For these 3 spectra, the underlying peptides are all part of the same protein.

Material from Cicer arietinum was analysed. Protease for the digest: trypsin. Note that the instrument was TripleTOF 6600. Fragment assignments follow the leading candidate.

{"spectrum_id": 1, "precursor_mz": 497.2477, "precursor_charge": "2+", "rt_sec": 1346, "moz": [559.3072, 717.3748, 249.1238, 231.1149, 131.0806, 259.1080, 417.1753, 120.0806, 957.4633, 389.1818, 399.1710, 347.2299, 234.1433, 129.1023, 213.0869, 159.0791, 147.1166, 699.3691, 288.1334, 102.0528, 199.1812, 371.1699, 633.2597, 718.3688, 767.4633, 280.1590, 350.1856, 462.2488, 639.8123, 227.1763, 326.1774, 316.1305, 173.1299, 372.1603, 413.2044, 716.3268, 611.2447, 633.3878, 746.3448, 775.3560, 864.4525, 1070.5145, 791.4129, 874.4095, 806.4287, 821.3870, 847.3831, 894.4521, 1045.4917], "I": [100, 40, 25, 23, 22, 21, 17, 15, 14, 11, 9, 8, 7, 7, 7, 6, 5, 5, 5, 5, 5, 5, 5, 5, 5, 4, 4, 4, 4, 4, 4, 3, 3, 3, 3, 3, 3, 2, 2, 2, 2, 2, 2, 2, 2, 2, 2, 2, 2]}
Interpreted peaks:
  120.0806 F immonium
  129.1023 y1-18
  213.0869 int PD
  234.1433 y2
  249.1238 a2
  259.1080 b2-18
  280.1590 y5^2
  316.1305 b3-18
  347.2299 y3
  350.1856 y7-18^2
  413.2044 int PDIS
  417.1753 b4-18
  462.2488 y4
  559.3072 y5
  699.3691 y7-18
  717.3748 y7
  847.3831 b8
  864.4525 y8
Top hit: EFGTPDISK 0.99

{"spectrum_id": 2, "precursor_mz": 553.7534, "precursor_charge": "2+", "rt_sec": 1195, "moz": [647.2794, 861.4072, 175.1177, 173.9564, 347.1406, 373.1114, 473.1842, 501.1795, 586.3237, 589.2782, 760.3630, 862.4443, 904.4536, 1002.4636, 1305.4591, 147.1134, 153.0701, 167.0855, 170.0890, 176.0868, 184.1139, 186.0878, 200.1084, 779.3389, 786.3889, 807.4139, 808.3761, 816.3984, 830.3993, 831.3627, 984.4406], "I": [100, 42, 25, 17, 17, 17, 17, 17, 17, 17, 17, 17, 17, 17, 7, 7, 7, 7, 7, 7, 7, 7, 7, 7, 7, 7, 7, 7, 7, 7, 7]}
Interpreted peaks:
  147.1134 y1
  347.1406 b3
  647.2794 y5
  760.3630 y6
  861.4072 y7
Top hit: NMTIPDC[+57.0215]QK 0.95

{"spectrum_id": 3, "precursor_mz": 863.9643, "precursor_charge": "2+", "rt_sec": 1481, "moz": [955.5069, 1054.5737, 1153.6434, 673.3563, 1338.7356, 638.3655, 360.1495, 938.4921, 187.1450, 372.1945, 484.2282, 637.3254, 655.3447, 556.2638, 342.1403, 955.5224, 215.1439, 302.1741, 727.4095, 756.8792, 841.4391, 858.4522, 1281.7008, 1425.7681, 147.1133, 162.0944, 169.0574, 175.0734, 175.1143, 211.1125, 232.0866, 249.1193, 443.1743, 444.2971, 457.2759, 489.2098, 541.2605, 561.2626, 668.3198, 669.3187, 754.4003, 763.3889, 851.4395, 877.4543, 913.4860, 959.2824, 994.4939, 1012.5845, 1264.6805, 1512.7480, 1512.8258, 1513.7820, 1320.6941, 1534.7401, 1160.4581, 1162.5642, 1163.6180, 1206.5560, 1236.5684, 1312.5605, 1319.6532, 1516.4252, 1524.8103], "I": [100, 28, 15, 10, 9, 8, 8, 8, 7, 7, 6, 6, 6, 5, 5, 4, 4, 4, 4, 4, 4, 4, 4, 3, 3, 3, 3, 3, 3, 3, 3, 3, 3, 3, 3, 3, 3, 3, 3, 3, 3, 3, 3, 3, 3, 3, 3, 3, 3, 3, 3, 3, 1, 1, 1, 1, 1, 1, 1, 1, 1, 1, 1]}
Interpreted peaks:
  187.1450 a2
  302.1741 b3
  360.1495 int SSGQ
  444.2971 y4
  556.2638 b6-18
  638.3655 y6
  655.3447 b7-18
  673.3563 b7
  754.4003 b8-18
  841.4391 y8-17
  858.4522 y8
  938.4921 y9-17
  955.5069 y9
  1054.5737 y10
  1153.6434 y11
  1264.6805 y12-17
  1281.7008 y12
  1338.7356 y13
  1425.7681 y14
Top hit: TLSSGQVVPGYGHGVLR 0.99

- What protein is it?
  Citrate synthase (LOC101500149, A0A1S3EKM3).

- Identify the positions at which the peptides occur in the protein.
  NMTIPDCQK (102-110), EFGTPDISK (324-332), TLSSGQVVPGYGHGVLR (342-358).

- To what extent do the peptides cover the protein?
  35 of 472 residues, which is 7%.